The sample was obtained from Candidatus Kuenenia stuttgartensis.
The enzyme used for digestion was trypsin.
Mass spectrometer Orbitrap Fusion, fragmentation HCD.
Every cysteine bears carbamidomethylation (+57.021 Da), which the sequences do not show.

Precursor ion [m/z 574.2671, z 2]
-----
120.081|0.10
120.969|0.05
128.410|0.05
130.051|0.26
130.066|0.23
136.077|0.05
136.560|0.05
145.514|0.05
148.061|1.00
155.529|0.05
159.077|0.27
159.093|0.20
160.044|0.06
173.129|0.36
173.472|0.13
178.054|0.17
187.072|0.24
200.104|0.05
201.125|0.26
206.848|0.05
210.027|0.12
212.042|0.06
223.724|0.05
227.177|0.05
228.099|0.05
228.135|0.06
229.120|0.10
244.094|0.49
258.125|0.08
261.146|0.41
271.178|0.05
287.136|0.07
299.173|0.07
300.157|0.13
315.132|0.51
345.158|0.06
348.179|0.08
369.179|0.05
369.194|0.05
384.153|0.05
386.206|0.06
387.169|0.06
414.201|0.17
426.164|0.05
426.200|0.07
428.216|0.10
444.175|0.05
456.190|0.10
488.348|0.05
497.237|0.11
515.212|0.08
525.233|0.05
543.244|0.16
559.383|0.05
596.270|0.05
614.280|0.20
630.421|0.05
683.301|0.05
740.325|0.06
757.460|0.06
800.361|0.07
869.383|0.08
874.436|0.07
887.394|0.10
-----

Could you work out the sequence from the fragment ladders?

The precursor sits at m/z 574.2671 with charge 2+, so the neutral mass is 1146.520 Da.

In the y series, reading runs from the C-terminus and begins at water plus a proton (19.018):
y1 148.061: +129.043 = E
y2 261.146: +113.085 = L/I
y3 348.179: +87.033 = S
What remains between the final y ion and the whole peptide (MH+)? 799.35 = an unresolved gap

b series, N-terminal end first, starting from the mass of a proton (1.007):
b 187.072: +186.065 = possibly W, or A + D, or E + G
b 244.094: +57.022 = G
b 315.132: +71.038 = A
b 414.201: +99.069 = V
b 543.244: +129.043 = E
b 614.280: +71.036 = A
b 800.361: +186.081 = W
b 887.394: +87.033 = S
Remainder from the last b ion to MH+ minus water: 242.12 = possibly E + L/I, or K + N

Reading, N- to C-terminus: (186.065 Da)GAVEAWSLE (unresolved stretches are given as masses). Leu and Ile weigh the same, so both are written L.

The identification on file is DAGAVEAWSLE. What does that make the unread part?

The gap of 186.065 is DA, calculated 186.064.
The peptide's calculated mass is 1146.519 Da.

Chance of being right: 99%
Fragment assignments: y1-18 = 130.051 | y1 = 148.061 | a2 = 159.077 | imm(W) = 159.093 | internal-SL-28 = 173.129 | b2 = 187.072 | internal-AGA = 200.104 | internal-SL = 201.125 | internal-GAV = 228.135 | internal-VE = 229.120 | b3 = 244.094 | internal-AW = 258.125 | y2 = 261.146 | a4 = 287.136 | internal-AGAV = 299.173 | internal-AVE = 300.157 | b4 = 315.132 | internal-AWS = 345.158 | y3 = 348.179 | a5 = 386.206 | internal-EAW = 387.169 | b5 = 414.201 | b6-18 = 525.233 | b6 = 543.244 | b7-18 = 596.270 | b7 = 614.280 | b8 = 800.361 | b9-18 = 869.383 | b9 = 887.394